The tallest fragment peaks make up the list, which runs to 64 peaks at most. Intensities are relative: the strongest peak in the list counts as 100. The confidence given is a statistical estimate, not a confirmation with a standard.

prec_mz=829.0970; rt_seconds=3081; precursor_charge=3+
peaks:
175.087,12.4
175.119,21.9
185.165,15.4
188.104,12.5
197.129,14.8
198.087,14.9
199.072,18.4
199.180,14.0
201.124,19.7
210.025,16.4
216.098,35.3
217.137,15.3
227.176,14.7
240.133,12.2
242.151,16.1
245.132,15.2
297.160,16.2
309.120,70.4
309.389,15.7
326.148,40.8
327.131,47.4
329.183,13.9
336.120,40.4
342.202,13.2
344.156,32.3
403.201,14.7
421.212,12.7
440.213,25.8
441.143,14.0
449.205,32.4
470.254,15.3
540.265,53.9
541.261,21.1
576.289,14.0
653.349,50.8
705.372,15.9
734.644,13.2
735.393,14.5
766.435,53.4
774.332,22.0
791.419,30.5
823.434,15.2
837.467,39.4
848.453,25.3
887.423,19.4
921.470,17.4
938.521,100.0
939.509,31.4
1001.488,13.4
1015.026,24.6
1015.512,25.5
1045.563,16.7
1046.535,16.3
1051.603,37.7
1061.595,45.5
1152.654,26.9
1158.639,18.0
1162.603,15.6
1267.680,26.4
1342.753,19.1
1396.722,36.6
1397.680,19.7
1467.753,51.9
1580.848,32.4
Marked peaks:
m/z 938.521: y(8)
m/z 540.265: y(4)
m/z 766.435: y(6)
m/z 1467.753: y(13)
m/z 653.349: y(5)
m/z 327.131: b(3)-17
m/z 326.148: b(3)-18
m/z 336.120: GYD internal
m/z 837.467: y(7)
m/z 1051.603: y(9)
m/z 1396.722: y(12)
m/z 216.098: b(2)
m/z 449.205: IGYD internal
m/z 1580.848: y(14)
m/z 344.156: b(3)
m/z 1152.654: y(10)
m/z 1267.680: y(11)
m/z 440.213: b(4)-17
m/z 1015.026: y(18)^2+
m/z 175.119: y(1)
m/z 887.423: b(8)-18
m/z 199.072: b(2)-17
m/z 242.151: QI internal
m/z 198.087: b(2)-18
m/z 403.201: y(3)
m/z 227.176: IL internal
m/z 199.180: IL-28 internal
m/z 329.183: SQI internal
m/z 1001.488: b(9)-17
m/z 342.202: DIL internal
m/z 188.104: a(2)
Sequence: QSQIGYDILAEDTITALLHNNR
Confidence: 99%
Modifications: none; Monoisotopic mass: 2484.2609 Da; Error: +3.3 ppm; Explained intensity: 60%; Cleavages seen: 16 of 21; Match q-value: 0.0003; Measured neutral mass: 2484.269 Da; Specificity: one end was not made by the enzyme; Stretches of unproven order: Q1-S2, G5-I8

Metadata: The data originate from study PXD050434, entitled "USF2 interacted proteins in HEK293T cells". The sample comes from Homo sapiens. The sample: strain: HEK293T; material: cells; genotype: overexpression of GFP-USF2; treatment: GFP-Trap pull-down (bait GFP-USF2); extract: GFP-Trap eluate. Peptides were produced with trypsin as the protease. Peptides were fragmented with HCD and the spectra were recorded on Orbitrap Exploris 240.